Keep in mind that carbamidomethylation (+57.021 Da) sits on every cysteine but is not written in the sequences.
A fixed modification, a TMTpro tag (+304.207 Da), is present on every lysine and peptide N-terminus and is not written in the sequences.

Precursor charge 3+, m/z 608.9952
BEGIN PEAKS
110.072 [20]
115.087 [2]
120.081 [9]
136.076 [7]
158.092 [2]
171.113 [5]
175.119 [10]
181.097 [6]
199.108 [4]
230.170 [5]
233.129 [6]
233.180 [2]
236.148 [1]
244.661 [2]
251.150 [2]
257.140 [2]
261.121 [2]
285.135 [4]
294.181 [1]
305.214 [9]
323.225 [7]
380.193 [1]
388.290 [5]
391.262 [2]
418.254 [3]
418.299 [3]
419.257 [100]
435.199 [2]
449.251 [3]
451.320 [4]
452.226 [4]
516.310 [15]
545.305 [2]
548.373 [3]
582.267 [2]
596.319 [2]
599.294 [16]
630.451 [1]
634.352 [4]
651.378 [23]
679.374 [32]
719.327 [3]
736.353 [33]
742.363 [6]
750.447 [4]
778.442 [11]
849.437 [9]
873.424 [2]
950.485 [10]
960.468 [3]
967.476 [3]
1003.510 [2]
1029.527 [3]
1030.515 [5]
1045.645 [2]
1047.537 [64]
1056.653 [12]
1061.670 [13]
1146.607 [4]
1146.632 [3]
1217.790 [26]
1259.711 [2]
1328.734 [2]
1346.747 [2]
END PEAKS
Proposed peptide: NPYVPTIHFNYR
Estimated probability: 0.99
Formula: C80[13C]7H126N20[15N]2O21
Error: -0.3 ppm
Share of listed intensity explained: 76%
Cleavages seen: 10 of 11
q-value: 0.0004
Protein's organism: Python bivittatus
Measured neutral mass: 1823.964 Da
Labelled peaks: 110.072 is imm. H | 120.081 is imm. F | 136.076 is imm. Y | 158.092 is y1-NH3 | 171.113 is internal-PT-CO | 175.119 is y1 | 181.097 is internal-PT-H2O | 199.108 is internal-PT | 251.150 is internal-IH | 257.140 is internal-HF-CO | 285.135 is internal-HF | 305.214 is cleaved tag | 391.262 is a1 | 419.257 is b1 | 435.199 is y3-NH3 | 449.251 is internal-PTIH | 452.226 is y3 | 516.310 is b2 | 582.267 is y4-NH3 | 596.319 is internal-PTIHF | 599.294 is y4 | 651.378 is a3 | 679.374 is b3 | 719.327 is y5-NH3 | 736.353 is y5 | 750.447 is a4 | 778.442 is b4 | 849.437 is y6 | 950.485 is y7 | 1029.527 is y8-H2O | 1030.515 is y8-NH3 | 1047.537 is y8 | 1146.607 is y9

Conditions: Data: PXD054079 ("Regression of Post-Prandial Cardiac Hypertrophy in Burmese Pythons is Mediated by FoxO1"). The sample was obtained from Python bivittatus. Sample conditions: material: heart ventricle tissue; mixed: pooled feeding timepoints (TMT multiplex). Digestion of the proteins employed trypsin. The mass spectrometer used for acquisition was Q Exactive HF-X. Note that fragments of known charge are reported as if singly charged.